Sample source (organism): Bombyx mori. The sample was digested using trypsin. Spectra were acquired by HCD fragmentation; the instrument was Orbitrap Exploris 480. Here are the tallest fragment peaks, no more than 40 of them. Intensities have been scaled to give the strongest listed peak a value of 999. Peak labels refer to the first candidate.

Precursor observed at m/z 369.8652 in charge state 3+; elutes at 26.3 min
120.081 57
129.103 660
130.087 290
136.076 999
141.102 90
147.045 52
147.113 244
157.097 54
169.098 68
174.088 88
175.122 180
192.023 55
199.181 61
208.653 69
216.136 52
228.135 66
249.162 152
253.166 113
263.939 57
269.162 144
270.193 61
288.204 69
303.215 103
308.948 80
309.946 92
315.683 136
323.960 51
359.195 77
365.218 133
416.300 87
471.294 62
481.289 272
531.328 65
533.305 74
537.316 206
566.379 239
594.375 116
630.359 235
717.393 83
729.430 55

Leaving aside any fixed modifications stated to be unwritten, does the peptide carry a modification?
No, none to report.

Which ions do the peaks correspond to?
175.122 y1+; 303.215 y2+; 533.305 y4+; 630.359 y5+; 315.683 y5++; 717.393 y6+; 359.195 y6++; 249.162 a2+; 136.076 Imm-Y

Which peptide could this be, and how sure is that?
YLNSPTEKR
How sure: 99%

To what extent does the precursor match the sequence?
We calculate m/z 369.8646, so the error is +1.6 ppm.

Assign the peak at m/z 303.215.
m/z 303.215 = y2+; the last 2 residues (KR), charge 1+.